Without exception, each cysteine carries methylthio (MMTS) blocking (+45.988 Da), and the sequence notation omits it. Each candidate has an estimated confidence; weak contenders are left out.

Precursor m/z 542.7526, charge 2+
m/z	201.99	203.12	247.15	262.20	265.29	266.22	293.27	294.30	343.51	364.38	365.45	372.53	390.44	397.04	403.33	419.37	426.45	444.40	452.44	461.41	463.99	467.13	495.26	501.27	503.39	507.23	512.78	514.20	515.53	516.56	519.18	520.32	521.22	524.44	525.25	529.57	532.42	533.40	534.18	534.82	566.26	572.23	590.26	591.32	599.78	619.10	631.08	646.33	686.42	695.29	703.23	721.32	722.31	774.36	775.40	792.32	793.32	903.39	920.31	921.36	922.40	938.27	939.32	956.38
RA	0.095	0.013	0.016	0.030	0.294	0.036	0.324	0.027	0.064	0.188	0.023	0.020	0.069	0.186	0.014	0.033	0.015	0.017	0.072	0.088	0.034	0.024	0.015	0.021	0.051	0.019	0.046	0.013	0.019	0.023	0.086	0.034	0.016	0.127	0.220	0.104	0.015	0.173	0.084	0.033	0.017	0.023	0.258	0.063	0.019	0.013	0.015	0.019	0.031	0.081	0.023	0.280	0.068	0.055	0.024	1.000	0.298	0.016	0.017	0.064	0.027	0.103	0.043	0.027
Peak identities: y2+ 262.20, a2+ 265.29, b2+ 293.27, b3+ 364.38, b3+ M+1 365.45, y7++ 397.04, y8++ 461.41, a4+ 467.13, y4-H2O+ 501.27, y4+ 519.18, y4+ M+1 520.32, y5-H2O+ 572.23, y5+ 590.26, y5+ M+1 591.32, b6+ 695.29, y6-H2O+ 703.23, y6+ 721.32, y6+ M+1 722.31, y7-H2O+ 774.36, y7+ 792.32, y7+ M+1 793.32, b8+ 938.27, b8+ M+1 939.32
Assignment: YEAMAEKDK (very strong)
Elemental formula: C46H73N11O17S
Calculated mass: 1083.4907 Da
Bonds covered: 8 of 8
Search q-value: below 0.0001
Taxon: Bemisia tabaci
Observed mass: 1083.491 Da

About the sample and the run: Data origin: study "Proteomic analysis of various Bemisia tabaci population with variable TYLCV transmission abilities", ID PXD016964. The sample under study is from Bemisia tabaci. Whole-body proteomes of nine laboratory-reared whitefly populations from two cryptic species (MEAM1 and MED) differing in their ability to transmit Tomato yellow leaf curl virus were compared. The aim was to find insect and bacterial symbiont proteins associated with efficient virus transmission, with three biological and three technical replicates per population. Experimental condition: material: whole adult insects; medium: cotton seedlings. The proteins were cleaved with trypsin. Instrument used: LTQ Orbitrap Velos. Fragments were measured at unit resolution, so match them within 0.5 m/z.